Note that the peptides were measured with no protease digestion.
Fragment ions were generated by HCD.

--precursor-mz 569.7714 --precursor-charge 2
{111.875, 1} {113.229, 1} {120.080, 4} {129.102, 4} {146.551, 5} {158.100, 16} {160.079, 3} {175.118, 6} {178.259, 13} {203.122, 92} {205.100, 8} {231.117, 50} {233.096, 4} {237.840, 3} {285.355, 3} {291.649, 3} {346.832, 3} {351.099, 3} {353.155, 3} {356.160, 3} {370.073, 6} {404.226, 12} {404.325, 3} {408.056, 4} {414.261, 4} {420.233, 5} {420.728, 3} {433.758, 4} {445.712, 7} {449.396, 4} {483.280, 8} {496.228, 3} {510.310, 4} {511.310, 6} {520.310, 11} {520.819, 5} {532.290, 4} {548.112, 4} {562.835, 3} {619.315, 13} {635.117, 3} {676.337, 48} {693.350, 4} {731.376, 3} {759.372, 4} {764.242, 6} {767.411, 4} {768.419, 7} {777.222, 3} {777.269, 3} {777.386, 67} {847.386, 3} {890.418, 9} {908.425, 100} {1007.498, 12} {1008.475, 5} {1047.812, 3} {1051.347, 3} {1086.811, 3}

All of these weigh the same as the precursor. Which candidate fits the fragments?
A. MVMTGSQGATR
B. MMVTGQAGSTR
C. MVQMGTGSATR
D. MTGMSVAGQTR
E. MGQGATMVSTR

It's A: MVMTGSQGATR. For the b and y ions, the match counts are 9 for A, 5 for B, 4 for C, 5 for D and 2 for E.

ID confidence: firm, 99%
Identified fragments: 175.118 -> y_1; 203.122 -> a_2; 205.100 -> int(MT-CO); 231.117 -> b_2; 233.096 -> int(MT); 404.226 -> y_4; 445.712 -> y_9-H2O^2; 532.290 -> y_5; 619.315 -> y_6; 676.337 -> y_7; 759.372 -> y_8-H2O; 777.386 -> y_8; 890.418 -> y_9-H2O; 908.425 -> y_9; 1007.498 -> y_10